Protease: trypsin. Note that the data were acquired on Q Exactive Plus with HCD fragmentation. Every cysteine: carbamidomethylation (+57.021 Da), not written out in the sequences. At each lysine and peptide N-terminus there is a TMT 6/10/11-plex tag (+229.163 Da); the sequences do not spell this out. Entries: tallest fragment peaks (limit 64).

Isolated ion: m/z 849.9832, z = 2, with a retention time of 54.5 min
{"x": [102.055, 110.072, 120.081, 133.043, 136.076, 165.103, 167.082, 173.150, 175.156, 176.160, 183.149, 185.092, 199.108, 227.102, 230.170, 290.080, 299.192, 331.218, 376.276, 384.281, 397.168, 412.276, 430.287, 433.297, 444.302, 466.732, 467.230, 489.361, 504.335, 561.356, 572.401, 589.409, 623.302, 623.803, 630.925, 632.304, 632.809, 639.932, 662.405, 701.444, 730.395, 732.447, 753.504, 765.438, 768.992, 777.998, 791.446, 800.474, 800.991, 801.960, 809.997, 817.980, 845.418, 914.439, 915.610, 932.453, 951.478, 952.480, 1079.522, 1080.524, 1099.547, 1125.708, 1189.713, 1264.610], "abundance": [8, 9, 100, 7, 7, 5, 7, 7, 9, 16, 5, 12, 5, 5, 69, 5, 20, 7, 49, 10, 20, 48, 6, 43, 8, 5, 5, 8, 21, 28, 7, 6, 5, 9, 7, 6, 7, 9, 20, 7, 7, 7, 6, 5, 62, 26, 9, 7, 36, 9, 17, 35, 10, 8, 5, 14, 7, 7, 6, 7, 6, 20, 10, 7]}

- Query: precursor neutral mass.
  Result 1697.952 Da; calc: (m/z − 1.00728) × 2.

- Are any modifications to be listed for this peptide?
  Yes, namely phosphorylation on S1 and oxidation on M8.

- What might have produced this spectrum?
  1. S[Phospho]LPITIEM[Oxidation]LK (confidence 0.99)

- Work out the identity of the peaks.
  376.28: y1; 489.36: y2; 765.44: y4; 1189.71: y8; 397.17: b1; 572.40: y3-CH4SO; 701.44: y4-CH4SO; 1125.71: y8-CH4SO; 412.28: b2-H3PO4; 800.99: p-H3PO4++; 817.98: p-CH4SO++; 102.06: immonium E; 230.17: tag ion

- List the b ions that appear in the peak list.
  b1.

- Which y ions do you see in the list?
  y1, y2, y4 and y8.

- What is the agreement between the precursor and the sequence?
  The calculated m/z comes out at 849.9795, for an error of +4.4 ppm.